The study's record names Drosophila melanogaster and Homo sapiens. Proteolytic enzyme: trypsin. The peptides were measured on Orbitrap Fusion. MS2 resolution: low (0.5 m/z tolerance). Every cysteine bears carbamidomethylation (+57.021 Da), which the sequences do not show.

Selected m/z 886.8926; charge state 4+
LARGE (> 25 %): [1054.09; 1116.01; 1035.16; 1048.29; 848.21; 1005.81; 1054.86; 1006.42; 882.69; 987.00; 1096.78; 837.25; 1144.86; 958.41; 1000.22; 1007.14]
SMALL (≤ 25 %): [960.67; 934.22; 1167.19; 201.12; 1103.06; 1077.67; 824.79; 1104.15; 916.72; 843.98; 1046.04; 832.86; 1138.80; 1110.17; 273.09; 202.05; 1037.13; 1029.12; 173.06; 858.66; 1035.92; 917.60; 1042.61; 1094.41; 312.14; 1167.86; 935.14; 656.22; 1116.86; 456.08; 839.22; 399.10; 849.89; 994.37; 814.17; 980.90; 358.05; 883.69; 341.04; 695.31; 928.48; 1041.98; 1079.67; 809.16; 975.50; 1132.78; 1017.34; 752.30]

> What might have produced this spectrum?
1. LSGGAGSGSAGSGHEGANGNSGGAGSNTTNSGGESPRPMR: very high, 99%

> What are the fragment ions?
a2 173.06, b2 201.12, y5 or b9-18 656.22, y13^2+ 695.31, y14^2+ 752.30, precursor-18^4+ 882.69, y30^3+ 934.22, y20^2+ 960.67, y32^3+ 987.00, y33^3+ 1005.81, y21^2+ 1017.34, y34^3+ 1035.16, y22-18^2+ 1037.13, y22^2+ 1046.04, b37^3+ 1048.29, y35^3+ 1054.09, y36^3+ 1077.67, y37^3+ 1096.78, y23^2+ 1103.06, y24^2+ 1138.80, y39^3+ 1144.86, y25^2+ 1167.19

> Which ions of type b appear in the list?
b2 and b37.

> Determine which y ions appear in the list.
y13, y14, y20, y21, y22, y23, y24, y25, y30, y32, y33, y34, y35, y36, y37 and y39.

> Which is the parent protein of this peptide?
Protein enabled (ena, Q8T4F7, Drosophila melanogaster), residues 880 to 919.

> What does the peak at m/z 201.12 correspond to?
The peak at m/z 201.12 comes from b2, that is, the first 2 residues (LS), charge 1+.